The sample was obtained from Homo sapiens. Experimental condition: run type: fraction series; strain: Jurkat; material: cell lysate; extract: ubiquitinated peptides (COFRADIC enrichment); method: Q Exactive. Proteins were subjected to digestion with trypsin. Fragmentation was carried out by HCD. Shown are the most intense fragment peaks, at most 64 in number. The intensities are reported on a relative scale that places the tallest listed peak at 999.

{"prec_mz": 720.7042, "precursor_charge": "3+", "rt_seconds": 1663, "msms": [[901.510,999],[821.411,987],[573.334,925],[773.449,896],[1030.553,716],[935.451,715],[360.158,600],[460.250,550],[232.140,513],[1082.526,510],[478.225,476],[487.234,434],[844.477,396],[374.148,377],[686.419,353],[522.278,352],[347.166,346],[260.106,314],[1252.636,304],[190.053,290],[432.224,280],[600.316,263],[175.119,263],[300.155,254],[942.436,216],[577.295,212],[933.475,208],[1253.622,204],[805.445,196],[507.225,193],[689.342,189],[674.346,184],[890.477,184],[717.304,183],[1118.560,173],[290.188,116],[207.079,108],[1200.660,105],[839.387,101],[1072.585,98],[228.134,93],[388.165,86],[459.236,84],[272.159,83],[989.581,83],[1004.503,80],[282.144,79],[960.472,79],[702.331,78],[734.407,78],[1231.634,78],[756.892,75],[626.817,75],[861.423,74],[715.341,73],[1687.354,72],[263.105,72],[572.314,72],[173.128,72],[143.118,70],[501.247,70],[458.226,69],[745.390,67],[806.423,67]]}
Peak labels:
901.510  y(9)
573.334  y(5)
773.449  y(7)
1030.553  y(10)
460.250  y(4)
232.140  y(2)
487.234  b(4)
844.477  y(8)
374.148  b(3)
686.419  y(6)
347.166  y(3)
260.106  b(2)
600.316  b(5)
175.119  y(1)
300.155  K[Acetyl]E internal
942.436  b(9)-H2O
1200.660  y(11)
228.134  NL internal
388.165  C[Carbamidomethyl]NL internal
459.236  a(4)
272.159  TK[Acetyl] internal
282.144  K[Acetyl]E-H2O internal
715.341  b(6)
143.118  imm. K(ac)
501.247  C[Carbamidomethyl]NLI internal
458.226  GTK[Acetyl]E internal
Putative peptide: VC[Carbamidomethyl]NLIDSGTK[Acetyl]EGASILLDGR 0.99
Modified residues: carbamidomethylation on C2 and acetylation on K10 | Molecular formula: C90H154N26O33S | Calculated monoisotopic mass: 2159.0892 Da | Error: +0.7 ppm | Matched intensity: 52% | Bond coverage: 16 of 19 | Species: Homo sapiens | Residues whose order the peaks leave open: V1-C2, S7-T9